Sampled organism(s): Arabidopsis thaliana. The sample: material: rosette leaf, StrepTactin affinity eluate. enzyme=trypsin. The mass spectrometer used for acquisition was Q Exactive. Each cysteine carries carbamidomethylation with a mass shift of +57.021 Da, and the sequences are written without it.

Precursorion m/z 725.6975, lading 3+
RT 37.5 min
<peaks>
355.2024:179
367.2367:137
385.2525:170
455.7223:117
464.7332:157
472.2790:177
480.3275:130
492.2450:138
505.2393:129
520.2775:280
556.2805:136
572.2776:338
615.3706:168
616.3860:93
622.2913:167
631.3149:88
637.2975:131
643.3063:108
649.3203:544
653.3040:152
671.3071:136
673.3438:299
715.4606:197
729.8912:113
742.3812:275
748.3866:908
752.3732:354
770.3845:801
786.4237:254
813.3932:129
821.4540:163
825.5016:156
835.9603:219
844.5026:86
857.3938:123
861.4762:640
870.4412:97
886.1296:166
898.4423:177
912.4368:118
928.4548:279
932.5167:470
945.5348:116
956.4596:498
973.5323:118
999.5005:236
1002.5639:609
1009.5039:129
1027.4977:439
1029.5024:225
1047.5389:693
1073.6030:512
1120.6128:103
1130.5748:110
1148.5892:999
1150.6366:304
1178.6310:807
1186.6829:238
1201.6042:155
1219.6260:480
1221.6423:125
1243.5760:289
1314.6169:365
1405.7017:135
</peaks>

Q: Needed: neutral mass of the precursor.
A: 2174.071 Da, calculated as (m/z − 1.00728) × 3.

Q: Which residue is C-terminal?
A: Residue: lysine (K).

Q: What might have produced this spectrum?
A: VDSRNPTWATDALVEFEPK, confident

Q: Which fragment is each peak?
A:
mz,ion
355.2024,y3-H2O
520.2775,y4
572.2776,b5
622.2913,b11^2+
631.3149,y5-H2O
649.3203,y5
748.3866,y6
752.3732,b7-H2O
770.3845,b7
861.4762,y7
932.5167,y8
956.4596,b8
999.5005,a9
1027.4977,b9
1029.5024,y18-H2O^2+
1047.5389,y9
1130.5748,y10-H2O
1148.5892,y10
1201.6042,y11-H2O
1219.6260,y11
1243.5760,b11
1314.6169,b12
1405.7017,y12